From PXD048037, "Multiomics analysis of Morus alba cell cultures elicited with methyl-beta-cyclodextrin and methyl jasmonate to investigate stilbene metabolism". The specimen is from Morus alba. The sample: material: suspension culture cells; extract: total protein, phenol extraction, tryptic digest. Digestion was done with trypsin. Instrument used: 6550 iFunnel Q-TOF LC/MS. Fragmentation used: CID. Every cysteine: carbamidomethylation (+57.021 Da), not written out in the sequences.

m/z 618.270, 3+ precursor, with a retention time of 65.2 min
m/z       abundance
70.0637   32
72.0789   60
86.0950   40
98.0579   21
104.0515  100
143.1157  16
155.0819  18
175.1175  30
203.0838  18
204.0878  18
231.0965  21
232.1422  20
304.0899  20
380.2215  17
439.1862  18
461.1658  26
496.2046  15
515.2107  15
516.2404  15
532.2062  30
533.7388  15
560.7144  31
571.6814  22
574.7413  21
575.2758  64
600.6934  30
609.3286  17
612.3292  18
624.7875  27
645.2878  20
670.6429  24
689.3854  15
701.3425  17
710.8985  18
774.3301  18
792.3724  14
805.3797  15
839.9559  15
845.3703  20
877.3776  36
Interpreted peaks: 104.0515 is imm. M | 575.2758 is y5 | 86.0950 is imm. L/I | 877.3776 is y8 | 532.2062 is b5 | 175.1175 is y1 | 461.1658 is b4 | 845.3703 is b8 | 645.2878 is b6 | 232.1422 is y2 | 439.1862 is y8++ | 774.3301 is b7 | 203.0838 is b2 | 496.2046 is y9-NH3++
Ranked matches: {"AMEEAIEAMNGMDLDGR": "99%"}
PTMs: none
Molecular formula: C73H121N21O29S3
Calculated mass: 1851.7801 Da
Matched intensity: 45%
Bond coverage: 10 of 16
Residues the ladder does not order: A1-M2, N10-M12, D13-D15